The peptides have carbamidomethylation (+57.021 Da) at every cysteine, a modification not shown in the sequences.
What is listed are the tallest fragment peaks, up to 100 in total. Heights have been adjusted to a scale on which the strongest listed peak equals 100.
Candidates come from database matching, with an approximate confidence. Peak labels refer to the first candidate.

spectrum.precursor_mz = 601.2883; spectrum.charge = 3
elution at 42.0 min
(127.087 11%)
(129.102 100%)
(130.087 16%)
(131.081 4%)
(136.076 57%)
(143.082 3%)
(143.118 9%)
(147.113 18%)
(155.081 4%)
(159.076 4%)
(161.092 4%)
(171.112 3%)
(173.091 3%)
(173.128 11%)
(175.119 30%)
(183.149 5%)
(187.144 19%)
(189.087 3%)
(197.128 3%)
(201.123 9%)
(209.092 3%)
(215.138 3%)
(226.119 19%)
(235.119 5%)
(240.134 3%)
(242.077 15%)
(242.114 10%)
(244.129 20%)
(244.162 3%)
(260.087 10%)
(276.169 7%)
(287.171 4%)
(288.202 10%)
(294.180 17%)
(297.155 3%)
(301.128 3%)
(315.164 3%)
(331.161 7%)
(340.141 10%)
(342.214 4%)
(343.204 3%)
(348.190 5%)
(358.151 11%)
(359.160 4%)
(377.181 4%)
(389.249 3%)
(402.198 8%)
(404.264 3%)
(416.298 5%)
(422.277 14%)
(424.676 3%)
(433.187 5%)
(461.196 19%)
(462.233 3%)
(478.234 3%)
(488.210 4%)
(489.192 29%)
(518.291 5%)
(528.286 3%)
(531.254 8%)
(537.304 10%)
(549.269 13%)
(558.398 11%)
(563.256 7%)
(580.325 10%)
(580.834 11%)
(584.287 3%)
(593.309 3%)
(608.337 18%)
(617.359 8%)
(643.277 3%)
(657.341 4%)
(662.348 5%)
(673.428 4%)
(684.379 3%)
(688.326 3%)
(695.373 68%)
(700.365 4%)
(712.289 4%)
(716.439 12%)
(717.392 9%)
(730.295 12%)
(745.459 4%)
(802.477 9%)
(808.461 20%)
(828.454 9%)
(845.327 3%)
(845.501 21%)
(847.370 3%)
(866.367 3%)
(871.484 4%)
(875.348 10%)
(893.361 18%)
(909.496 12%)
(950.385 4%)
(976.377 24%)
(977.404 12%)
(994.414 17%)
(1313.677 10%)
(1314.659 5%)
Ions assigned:
ion	m/z
y1 +K	147.113
y2 +F	294.180
y3 +K	422.277
y4 +D	537.304
y5 +A	608.337
y6 +S	695.373
y6(2+)	348.190
y7 +L	808.461
y8 +T	909.496
y12	1313.677
y12(2+)	657.341
b4	489.192
b7 +PGS	730.295
b8 +Y	893.361
b9 +T	994.414
y1-H2O	129.102
y1-NH3	130.087
y2-H2O	276.169
y3-H2O	404.264
b7-H2O	712.289
b8-H2O	875.348
a4	461.196
internal PGS	242.114
internal ADK	315.164
internal GYH	358.151
internal SADK	402.198
internal ADKF	462.233
Imm-Y	136.076
Best match: MGYHPGSYTLSADKFK
Match confidence: confident
Mods: none | Elemental formula: C82H120N20O24S | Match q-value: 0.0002 | Residues the ladder does not order: M1-H4, P5-S7

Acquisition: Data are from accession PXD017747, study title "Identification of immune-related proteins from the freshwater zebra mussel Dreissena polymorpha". Species sampled: Dreissena polymorpha. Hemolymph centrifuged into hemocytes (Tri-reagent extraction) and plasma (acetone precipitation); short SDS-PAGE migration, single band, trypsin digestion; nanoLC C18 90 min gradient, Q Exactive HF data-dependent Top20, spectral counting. Proteins were proteolysed with trypsin. These spectra were measured on Q Exactive HF.